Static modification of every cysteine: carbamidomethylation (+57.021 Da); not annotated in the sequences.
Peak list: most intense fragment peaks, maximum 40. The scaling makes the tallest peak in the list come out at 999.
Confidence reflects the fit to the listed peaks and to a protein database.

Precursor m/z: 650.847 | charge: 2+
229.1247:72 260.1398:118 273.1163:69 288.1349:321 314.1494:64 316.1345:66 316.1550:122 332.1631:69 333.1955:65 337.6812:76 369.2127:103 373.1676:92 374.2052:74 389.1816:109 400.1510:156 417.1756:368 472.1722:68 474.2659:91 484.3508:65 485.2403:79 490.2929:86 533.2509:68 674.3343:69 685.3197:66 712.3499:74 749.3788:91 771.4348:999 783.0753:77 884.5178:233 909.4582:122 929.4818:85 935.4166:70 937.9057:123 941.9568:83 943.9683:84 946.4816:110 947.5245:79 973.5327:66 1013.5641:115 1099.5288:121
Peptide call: [Delta:H(2)C(2)]-FNELPSIAVER
Probability: 0.35
Could also be: none close
Neutral mass: 1299.679 Da
What each peak is: 474.2659 is y(4), 771.4348 is y(7), 884.5178 is y(8), 1013.5641 is y(9), 288.1349 is b(2), 417.1756 is b(3), 400.1510 is b(3)-NH3, 260.1398 is a(2), 389.1816 is a(3), 369.2127 is int. PSIA

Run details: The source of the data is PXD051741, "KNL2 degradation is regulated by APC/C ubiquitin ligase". Organism: Arabidopsis thaliana. Sample conditions: extract: IgG bead affinity purification, in-gel tryptic digest. Digestion enzyme: trypsin. Instrument: maXis.